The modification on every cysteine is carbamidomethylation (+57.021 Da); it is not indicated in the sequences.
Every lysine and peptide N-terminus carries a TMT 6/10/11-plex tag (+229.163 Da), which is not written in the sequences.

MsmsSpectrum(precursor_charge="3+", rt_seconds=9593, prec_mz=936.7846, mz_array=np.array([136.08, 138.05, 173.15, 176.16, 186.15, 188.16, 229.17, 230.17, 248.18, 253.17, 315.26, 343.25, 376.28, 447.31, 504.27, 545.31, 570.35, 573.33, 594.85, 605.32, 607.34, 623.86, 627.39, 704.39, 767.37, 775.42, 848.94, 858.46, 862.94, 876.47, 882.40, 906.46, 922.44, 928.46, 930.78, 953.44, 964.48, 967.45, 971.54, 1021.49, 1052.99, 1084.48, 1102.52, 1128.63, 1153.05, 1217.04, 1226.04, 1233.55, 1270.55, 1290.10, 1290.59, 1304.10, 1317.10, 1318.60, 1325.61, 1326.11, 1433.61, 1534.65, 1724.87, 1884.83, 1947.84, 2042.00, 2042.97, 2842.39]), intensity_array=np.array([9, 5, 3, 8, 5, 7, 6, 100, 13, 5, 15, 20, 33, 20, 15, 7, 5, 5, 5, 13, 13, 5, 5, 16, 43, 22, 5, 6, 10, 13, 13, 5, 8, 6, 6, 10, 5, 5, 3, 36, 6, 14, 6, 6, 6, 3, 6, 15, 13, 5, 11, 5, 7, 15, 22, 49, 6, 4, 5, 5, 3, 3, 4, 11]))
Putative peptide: no reliable match

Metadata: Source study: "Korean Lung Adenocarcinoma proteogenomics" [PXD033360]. The sample under study is from Homo sapiens. Experimental condition: material: lung tissue; clinical group: never-smoker lung adenocarcinoma without EGFR or ALK alteration; extract: tryptic peptides, high-pH reversed-phase fraction, global proteome; fraction: 17. Proteolytic enzyme: trypsin. Mass spectrometer: Q Exactive. Fragmentation method: HCD.